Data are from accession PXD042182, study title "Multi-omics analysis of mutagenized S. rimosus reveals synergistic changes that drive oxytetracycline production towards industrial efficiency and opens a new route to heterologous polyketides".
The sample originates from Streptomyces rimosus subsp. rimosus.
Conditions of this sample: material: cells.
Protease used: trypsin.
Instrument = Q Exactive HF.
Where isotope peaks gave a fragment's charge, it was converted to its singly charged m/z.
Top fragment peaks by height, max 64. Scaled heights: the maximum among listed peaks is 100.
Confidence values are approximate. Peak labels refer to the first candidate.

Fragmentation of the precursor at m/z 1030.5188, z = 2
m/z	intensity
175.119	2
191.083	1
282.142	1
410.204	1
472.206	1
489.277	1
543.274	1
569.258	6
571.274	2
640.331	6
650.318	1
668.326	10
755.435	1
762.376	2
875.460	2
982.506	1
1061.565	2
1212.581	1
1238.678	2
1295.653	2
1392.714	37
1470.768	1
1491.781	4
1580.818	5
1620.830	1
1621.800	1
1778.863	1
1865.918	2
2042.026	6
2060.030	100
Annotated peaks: {"y1+": 175.119, "y4+": 489.277, "y7+": 762.376, "y8+": 875.460, "y10+": 1061.565, "y12+": 1295.653, "y13+": 1392.714, "y14+": 1491.781, "y15+": 1620.830, "y18+": 1865.918, "b3+": 282.142, "b6+": 569.258, "b7+": 668.326, "b7-H2O+": 650.318, "a7+": 640.331, "precursor+": 2060.030, "int PSGTE": 472.206, "int PSGTEV": 571.274}
Interpretation: PPSGTEVPSFSVISGEQVSR - 99%
Mods: none | Elemental formula: C89H142N24O32 | Precursor error: +0.4 ppm | Matched intensity: 88% | Backbone bonds with an ion: 11 of 19 | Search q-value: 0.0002 | From protein: Alanine dehydrogenase (SRIMR7_20510, A0ABY3Z3Y4) | Protein's organism: Streptomyces rimosus | Neutral mass: 2059.023 Da | Stretches of unproven order: G4-T5, S9-F10, S11-V12, S14-E16, Q17-S19